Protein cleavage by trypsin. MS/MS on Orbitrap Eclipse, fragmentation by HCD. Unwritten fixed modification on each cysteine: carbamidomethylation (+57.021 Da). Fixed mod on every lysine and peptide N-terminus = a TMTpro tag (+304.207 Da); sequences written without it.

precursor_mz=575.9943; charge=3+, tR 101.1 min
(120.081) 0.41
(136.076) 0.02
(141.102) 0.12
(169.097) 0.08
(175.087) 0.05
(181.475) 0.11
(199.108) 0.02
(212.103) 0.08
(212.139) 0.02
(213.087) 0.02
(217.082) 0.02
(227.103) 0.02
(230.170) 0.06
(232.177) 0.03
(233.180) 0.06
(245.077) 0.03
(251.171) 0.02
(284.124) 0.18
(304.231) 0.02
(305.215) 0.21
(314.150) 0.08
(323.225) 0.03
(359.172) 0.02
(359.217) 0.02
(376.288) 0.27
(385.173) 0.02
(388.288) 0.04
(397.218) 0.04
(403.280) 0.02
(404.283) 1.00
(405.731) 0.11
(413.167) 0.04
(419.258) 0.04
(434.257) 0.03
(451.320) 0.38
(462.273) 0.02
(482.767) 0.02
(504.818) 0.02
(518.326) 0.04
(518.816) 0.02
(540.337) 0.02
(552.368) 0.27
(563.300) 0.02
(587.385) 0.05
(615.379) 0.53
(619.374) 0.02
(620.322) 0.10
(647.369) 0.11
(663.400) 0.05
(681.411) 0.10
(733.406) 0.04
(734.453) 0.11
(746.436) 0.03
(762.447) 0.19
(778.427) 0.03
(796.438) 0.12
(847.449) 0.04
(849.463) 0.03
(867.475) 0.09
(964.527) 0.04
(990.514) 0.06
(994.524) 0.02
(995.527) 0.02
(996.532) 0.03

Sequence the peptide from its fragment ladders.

The neutral mass calculated from the precursor m/z 575.9943 and charge 3+ is 1724.961 Da.

Stepping through the y ions from the C-terminus, beginning from water plus a proton (19.018):
y1 451.320: +432.302 = K(+304.21)
y2 552.368: +101.048 = T
y3 681.411: +129.043 = E
y4 796.438: +115.027 = D
y5 867.475: +71.037 = A
y6 964.527: +97.052 = P
From the final y ion to the whole peptide (MH+): 761.44 = a stretch that the mass alone does not identify

b fragments, read from the N-terminus, starting with one proton (1.007):
b1 404.283: +403.276 = V with the terminal +304.21
b3 615.379: +211.096 = a gap (could be N + P, in either order)
b4 762.447: +147.068 = F

The steps fix V[211.096 Da]FPADETK, where a mass stands for residues that they leave open.

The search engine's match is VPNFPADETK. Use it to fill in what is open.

211.096: PN, 211.096 by calculation
The peptide's calculated mass is 1724.959 Da.

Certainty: 99%
Labelled peaks: y1 = 451.320 | y2 = 552.368 | y3 = 681.411 | y4 = 796.438 | y5 = 867.475 | y6 = 964.527 | y6(2+) = 482.767 | b1 = 404.283 | b3 = 615.379 | b4 = 762.447 | y3-18 = 663.400 | y4-18 = 778.427 | y5-18 = 849.463 | a1 = 376.288 | a3 = 587.385 | a4 = 734.453 | int. PA-28 = 141.102 | int. PA = 169.097 | int. PN = 212.103 | int. DE-28 = 217.082 | int. DE = 245.077 | int. PAD = 284.124 | int. PNF = 359.172 | int. PADE = 413.167 | imm(F) = 120.081 | tag ion = 305.215